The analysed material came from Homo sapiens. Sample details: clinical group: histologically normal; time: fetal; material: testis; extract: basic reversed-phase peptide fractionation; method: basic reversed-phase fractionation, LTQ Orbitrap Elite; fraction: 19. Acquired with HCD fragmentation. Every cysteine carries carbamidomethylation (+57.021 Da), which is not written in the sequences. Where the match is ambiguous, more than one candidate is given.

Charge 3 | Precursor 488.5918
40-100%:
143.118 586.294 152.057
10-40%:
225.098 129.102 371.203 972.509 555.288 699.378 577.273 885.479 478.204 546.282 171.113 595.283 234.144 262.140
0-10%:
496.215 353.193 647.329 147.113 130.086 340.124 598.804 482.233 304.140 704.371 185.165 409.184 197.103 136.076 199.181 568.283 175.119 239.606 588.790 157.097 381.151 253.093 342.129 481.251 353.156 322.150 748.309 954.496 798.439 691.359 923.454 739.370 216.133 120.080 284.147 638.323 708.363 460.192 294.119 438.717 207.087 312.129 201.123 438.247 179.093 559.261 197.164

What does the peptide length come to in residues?
The peptide is 14 residues long.

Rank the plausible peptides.
GLPSHSSVISQHSK (99%)

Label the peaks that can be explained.
a2 143.118; y5 586.294; internal SH 225.098; y1-H2O 129.102; y3 371.203; y9 972.509; y10++ 555.288; y6 699.378; y8 885.479; y10-H2O++ 546.282; b2 171.113; internal PSHSSV 595.283; y2 234.144; internal PSHSS 496.215; y3-H2O 353.193; y12++ 647.329; y1 147.113; y1-NH3 130.086; y11++ 598.804; y4-NH3 482.233; internal PSH-H2O 304.140; internal PSHS 409.184; internal SH-CO 197.103; y5-H2O 568.283; y4-H2O 481.251; internal SQH 353.156; internal PSH 322.150; y9-H2O 954.496; y7 798.439; y2-H2O 216.133; y12-H2O++ 638.323; internal SHS-H2O 294.119; internal SH-H2O 207.087; internal SHS 312.129; internal IS 201.123

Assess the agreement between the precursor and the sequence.
That is an error of +0.5 ppm, since the calculated m/z is 488.5916.

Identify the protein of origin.
Alpha-ketoglutarate dehydrogenase component 4 (KGD4, P82909), residues 44 to 57.

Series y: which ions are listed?
y1, y2, y3, y5, y6, y7, y8, y9, y10, y11 and y12.